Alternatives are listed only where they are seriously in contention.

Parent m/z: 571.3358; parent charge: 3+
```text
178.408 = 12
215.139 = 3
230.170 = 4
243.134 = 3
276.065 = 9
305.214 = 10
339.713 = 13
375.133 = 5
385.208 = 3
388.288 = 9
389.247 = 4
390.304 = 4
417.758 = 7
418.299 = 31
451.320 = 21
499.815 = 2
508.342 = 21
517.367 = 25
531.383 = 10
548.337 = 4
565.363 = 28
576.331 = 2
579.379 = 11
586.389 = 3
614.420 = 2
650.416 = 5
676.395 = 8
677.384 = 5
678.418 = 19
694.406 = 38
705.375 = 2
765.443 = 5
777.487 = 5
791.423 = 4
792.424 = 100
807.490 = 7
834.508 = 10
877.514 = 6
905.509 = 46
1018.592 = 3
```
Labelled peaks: int(IE-CO) at 215.139; int(IE) at 243.134; int(C[+57.0215]D) at 276.065; whole tag at 305.214; int(VC[+57.0215]D) at 375.133; a1 at 390.304; b1 at 418.299; y1 at 451.320; b2 at 517.367; y2-NH3 at 548.337; y2 at 565.363; y3-H2O at 676.395; y3 at 694.406; b4 at 792.424; y4 at 807.490; a5 at 877.514; b5 at 905.509; b6 at 1018.592
Interpretation: [+304.2071]-IVC[+57.0215]DLIENK[+304.2071], probability 0.99
Molecular formula: C63[13C]14H132N14[15N]4O22S | Intensity explained: 69% | Bond coverage: 7 of 8 | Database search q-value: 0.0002 | From protein: Unconventional myosin-Ie (MYO1E, Q12965) | Species: Homo sapiens | Measured neutral mass: 1710.986 Da | Stretches of unproven order: C3-D4

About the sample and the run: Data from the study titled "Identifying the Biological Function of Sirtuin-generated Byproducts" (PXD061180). Sample source (organism): Homo sapiens. The protein sample was treated with trypsin for digestion. Fragmentation by HCD; spectra measured on Orbitrap Fusion Lumos.